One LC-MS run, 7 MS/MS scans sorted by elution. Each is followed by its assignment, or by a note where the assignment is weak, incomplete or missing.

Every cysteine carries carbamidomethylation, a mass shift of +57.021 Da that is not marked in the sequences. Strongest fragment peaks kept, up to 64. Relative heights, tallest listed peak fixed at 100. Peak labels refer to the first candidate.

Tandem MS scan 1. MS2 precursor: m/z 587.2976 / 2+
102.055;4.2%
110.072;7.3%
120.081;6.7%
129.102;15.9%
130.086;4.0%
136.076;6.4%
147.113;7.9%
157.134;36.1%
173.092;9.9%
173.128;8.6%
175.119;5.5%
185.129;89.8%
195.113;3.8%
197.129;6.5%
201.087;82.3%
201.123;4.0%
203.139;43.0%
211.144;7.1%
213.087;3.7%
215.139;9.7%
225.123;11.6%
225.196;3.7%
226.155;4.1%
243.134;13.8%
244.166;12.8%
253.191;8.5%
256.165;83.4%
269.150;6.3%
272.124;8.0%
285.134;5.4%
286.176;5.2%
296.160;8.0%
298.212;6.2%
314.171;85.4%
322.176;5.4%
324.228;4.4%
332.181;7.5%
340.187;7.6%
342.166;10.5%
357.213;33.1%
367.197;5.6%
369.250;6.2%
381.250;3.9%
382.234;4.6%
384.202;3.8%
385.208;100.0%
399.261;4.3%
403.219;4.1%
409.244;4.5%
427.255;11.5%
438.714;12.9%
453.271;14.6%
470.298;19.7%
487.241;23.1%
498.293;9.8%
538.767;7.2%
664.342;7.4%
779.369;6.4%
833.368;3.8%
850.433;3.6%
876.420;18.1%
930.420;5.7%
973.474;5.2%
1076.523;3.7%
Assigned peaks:
m/z 147.113: y1
m/z 244.166: y2
m/z 850.433: y7
m/z 1076.523: y9
m/z 538.767: y9^2
m/z 195.113: b2
m/z 930.420: b8
m/z 129.102: y1-18
m/z 130.086: y1-17
m/z 226.155: y2-18
m/z 296.160: a3
m/z 102.055: Imm-E
m/z 136.076: Imm-Y
Peptide: PPEKGEEYPK [about even]

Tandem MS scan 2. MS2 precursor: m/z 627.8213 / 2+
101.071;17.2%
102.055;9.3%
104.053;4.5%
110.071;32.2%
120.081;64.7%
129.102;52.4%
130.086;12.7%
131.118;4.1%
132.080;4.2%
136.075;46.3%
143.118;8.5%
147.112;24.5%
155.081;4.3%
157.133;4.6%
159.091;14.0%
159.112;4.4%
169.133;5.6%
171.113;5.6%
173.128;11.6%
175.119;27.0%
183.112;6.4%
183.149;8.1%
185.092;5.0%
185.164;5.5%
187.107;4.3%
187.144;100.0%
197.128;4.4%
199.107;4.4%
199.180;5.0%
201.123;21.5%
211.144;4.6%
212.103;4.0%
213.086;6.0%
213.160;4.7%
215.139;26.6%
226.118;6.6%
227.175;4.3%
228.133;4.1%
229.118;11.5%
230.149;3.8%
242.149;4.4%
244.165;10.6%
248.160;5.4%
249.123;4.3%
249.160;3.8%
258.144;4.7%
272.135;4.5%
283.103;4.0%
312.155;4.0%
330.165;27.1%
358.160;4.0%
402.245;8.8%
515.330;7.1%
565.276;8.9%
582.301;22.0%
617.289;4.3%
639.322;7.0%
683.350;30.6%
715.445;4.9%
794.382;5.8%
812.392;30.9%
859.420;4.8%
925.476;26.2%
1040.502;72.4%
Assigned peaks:
m/z 175.119: y1
m/z 582.301: y4
m/z 683.350: y5
m/z 812.392: y6
m/z 925.476: y7
m/z 1040.502: y8
m/z 215.139: b2
m/z 330.165: b3
m/z 565.276: y4-17
m/z 794.382: y6-18
m/z 197.128: b2-18
m/z 312.155: b3-18
m/z 187.144: a2
m/z 171.113: internal TP-28
m/z 199.107: internal TP
m/z 201.123: internal LD-28
m/z 229.118: internal LD
m/z 358.160: internal DLE
m/z 102.055: Imm-E
m/z 120.081: Imm-F
m/z 136.075: Imm-Y
Peptide: TLDLETPYFR [almost certain]
Modifications: none
Chemical formula: C58H87N13O18
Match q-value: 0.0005
Order not shown by the fragments: T1-L2, P7-F9

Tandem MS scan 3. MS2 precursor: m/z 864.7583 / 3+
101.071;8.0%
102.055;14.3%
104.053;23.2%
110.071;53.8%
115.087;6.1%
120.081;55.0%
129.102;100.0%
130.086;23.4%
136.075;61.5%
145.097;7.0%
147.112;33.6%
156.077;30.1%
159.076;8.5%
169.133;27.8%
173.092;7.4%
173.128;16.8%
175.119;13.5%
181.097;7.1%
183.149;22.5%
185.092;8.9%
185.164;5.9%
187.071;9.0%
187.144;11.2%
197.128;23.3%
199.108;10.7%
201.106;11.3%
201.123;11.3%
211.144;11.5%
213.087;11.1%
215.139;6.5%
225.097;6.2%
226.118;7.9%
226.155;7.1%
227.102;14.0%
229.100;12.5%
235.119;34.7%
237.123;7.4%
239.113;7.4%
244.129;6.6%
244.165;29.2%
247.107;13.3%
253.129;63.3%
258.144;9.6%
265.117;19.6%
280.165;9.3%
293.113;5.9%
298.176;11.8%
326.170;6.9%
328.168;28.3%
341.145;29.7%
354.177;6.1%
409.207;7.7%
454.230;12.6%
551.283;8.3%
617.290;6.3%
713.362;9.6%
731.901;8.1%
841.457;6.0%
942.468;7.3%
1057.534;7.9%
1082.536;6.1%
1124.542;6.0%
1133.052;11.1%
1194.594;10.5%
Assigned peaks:
m/z 156.077: y1
m/z 253.129: y2
m/z 354.177: y3
m/z 713.362: y6
m/z 841.457: y7
m/z 1057.534: y9
m/z 1194.594: y10
m/z 1082.536: y18^2
m/z 1133.052: y19^2
m/z 229.100: b2
m/z 328.168: b3
m/z 235.119: y2-18
m/z 1124.542: y19-17^2
m/z 201.106: a2
m/z 280.165: internal PVT-18
m/z 298.176: internal PVT
m/z 104.053: Imm-M
m/z 110.071: Imm-H
m/z 120.081: Imm-F
m/z 136.075: Imm-Y
Peptide: MPVTYDNGFLFIHTDKPVYTPH [highly likely]
Modifications: none
Chemical formula: C122H174N28O33S
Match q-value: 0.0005
Order not shown by the fragments: M1-P2, Y5-I12, T14-D15, P17-Y19

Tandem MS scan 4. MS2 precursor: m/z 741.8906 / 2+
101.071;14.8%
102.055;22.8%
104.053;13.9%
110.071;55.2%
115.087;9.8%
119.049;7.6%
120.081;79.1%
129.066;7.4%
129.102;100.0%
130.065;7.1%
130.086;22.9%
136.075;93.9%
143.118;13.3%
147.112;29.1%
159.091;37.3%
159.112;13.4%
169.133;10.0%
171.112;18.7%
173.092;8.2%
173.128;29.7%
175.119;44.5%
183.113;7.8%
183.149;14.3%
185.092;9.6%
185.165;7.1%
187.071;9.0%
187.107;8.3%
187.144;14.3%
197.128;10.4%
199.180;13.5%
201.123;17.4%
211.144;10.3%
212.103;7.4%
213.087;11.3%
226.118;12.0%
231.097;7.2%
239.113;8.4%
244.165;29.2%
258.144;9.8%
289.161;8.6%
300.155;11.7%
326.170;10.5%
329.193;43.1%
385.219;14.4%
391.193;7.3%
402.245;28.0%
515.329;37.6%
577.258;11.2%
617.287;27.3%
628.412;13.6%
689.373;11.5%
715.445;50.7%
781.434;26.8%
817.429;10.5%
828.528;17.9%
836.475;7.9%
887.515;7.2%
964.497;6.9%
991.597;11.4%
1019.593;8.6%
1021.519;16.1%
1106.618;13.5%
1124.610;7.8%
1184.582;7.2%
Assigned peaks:
m/z 147.112: y1
m/z 385.219: y3
m/z 781.434: y6
m/z 1124.610: y9
m/z 173.092: b2
m/z 129.102: y1-18
m/z 130.086: y1-17
m/z 102.055: Imm-E
m/z 110.071: Imm-H
m/z 159.091: Imm-W
Peptide: ATWTELPWLHTK [less likely]

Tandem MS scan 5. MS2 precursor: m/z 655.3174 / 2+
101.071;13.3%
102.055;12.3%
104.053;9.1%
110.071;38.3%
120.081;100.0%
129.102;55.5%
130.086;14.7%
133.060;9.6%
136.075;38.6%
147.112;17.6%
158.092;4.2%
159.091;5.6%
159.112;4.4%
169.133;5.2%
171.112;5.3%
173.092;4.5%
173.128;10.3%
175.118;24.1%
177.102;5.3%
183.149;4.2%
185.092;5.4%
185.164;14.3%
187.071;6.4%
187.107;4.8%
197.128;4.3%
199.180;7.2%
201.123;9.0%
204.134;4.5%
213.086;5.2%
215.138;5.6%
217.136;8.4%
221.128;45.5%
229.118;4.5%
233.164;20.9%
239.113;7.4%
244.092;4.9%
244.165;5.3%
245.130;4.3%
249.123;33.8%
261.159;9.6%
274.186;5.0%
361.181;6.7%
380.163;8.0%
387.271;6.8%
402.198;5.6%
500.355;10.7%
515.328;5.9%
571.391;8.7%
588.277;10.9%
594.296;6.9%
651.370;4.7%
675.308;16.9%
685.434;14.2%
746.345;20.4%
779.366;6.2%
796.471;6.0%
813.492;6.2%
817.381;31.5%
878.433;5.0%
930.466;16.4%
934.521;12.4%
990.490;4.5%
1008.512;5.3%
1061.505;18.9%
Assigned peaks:
m/z 147.112: y1
m/z 402.198: y4
m/z 588.277: y5
m/z 675.308: y6
m/z 746.345: y7
m/z 817.381: y8
m/z 930.466: y9
m/z 1061.505: y10
m/z 249.123: b2
m/z 380.163: b3
m/z 129.102: y1-18
m/z 130.086: y1-17
m/z 221.128: a2
m/z 217.136: internal ML-28
m/z 245.130: internal ML
m/z 104.053: Imm-M
m/z 120.081: Imm-F
m/z 159.091: Imm-W
Peptide: TFMLAASWN[Ammonia-loss]GTK [more likely than not]

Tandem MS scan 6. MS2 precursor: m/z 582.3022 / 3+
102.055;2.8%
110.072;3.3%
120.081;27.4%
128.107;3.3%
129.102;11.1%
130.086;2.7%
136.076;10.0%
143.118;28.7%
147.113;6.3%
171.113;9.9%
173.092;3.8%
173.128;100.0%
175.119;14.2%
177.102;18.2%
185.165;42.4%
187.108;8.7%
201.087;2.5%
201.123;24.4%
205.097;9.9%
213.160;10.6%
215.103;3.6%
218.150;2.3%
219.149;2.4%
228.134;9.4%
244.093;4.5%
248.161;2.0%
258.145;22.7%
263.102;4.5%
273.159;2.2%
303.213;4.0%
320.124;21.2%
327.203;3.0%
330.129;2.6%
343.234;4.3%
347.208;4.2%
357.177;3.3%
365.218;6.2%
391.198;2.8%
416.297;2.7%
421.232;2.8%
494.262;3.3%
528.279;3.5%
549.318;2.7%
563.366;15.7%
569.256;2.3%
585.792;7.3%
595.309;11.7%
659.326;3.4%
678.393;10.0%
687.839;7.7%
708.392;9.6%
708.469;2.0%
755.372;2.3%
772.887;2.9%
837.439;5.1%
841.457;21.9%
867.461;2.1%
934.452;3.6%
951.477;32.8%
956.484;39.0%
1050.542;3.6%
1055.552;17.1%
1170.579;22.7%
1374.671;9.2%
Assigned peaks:
m/z 175.119: y1
m/z 303.213: y2
m/z 416.297: y3
m/z 563.366: y4
m/z 678.393: y5
m/z 841.457: y6
m/z 421.232: y6^2
m/z 956.484: y7
m/z 1055.552: y8
m/z 528.279: y8^2
m/z 1170.579: y9
m/z 585.792: y9^2
m/z 659.326: y10^2
m/z 1374.671: y11
m/z 687.839: y11^2
m/z 772.887: y13^2
m/z 201.123: b2
m/z 258.145: b3
m/z 173.128: a2
m/z 143.118: internal LG-28
m/z 171.113: internal LG
m/z 177.102: internal GF-28
m/z 187.108: internal DV-28
m/z 205.097: internal GF
m/z 215.103: internal DV
m/z 228.134: internal GIG
m/z 263.102: internal FD
m/z 320.124: internal GFD
m/z 330.129: internal DVD
m/z 120.081: Imm-F
m/z 136.076: Imm-Y
Peptide: SLGIGFDVDYDFLKR [almost certain]
Modifications: none
Chemical formula: C81H121N19O24
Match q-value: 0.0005
Order not shown by the fragments: S1-L2

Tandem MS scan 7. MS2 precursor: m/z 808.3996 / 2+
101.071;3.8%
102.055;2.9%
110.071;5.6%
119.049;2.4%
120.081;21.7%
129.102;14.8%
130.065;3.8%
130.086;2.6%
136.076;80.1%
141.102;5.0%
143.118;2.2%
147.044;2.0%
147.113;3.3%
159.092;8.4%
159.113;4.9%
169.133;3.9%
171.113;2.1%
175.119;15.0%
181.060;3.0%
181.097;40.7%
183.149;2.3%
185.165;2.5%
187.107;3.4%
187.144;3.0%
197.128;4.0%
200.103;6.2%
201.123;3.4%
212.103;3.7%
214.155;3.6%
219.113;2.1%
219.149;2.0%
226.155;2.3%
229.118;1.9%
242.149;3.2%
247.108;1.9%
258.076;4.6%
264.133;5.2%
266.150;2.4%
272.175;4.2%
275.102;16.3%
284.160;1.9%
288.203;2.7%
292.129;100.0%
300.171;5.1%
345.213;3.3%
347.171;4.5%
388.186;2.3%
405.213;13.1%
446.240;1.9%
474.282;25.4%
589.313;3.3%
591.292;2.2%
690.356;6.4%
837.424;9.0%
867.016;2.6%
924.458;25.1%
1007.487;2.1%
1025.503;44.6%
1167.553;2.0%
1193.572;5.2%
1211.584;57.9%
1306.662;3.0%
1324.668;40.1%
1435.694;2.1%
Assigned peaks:
m/z 175.119: y1
m/z 288.203: y2
m/z 474.282: y3
m/z 589.313: y4
m/z 690.356: y5
m/z 837.424: y6
m/z 924.458: y7
m/z 1025.503: y8
m/z 1211.584: y9
m/z 1324.668: y10
m/z 292.129: b2
m/z 405.213: b3
m/z 591.292: b4
m/z 1007.487: y8-18
m/z 1193.572: y9-18
m/z 1306.662: y10-18
m/z 1435.694: y11-17
m/z 275.102: b2-17
m/z 388.186: b3-17
m/z 264.133: a2
m/z 214.155: internal QI-28
m/z 242.149: internal QI
m/z 272.175: internal IW-28
m/z 300.171: internal IW
m/z 101.071: Imm-Q
m/z 120.081: Imm-F
m/z 136.076: Imm-Y
m/z 159.092: Imm-W
Peptide: YQIWTSFTDWLR [almost certain]
Modifications: none
Chemical formula: C78H106N18O20
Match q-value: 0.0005
Order not shown by the fragments: Y1-Q2

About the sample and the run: Protein cleavage by trypsin. Measured on Q Exactive HF-X.